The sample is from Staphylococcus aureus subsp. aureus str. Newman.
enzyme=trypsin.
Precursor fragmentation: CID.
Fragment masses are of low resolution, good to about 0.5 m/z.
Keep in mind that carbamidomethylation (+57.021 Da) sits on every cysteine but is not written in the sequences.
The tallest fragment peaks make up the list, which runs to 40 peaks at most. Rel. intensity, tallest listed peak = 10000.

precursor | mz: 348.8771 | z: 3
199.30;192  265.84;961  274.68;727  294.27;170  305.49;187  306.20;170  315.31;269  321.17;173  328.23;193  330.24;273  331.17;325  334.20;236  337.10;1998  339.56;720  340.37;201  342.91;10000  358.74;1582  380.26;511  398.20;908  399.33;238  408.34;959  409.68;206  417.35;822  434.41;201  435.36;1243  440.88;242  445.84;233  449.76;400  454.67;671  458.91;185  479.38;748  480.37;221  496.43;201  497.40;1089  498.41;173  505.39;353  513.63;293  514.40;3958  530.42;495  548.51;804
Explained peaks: 417.35: y3+, 530.42: y4+, 265.84: y4++, 358.74: y6++, 408.34: y7++, 398.20: b4-H2O+, 342.91: precursor-H2O+++, 399.33: b4-H2O+ 13C
Call: QTVSVLNRK
Confidence: 99%
Mods: none; Precursor mass error: +0.7 ppm; Bonds covered: 4 of 8; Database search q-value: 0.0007; Protein: Coenzyme A disulfide reductase (cdr, A6QFI1); Residues: 89-97; Taxon: Staphylococcus aureus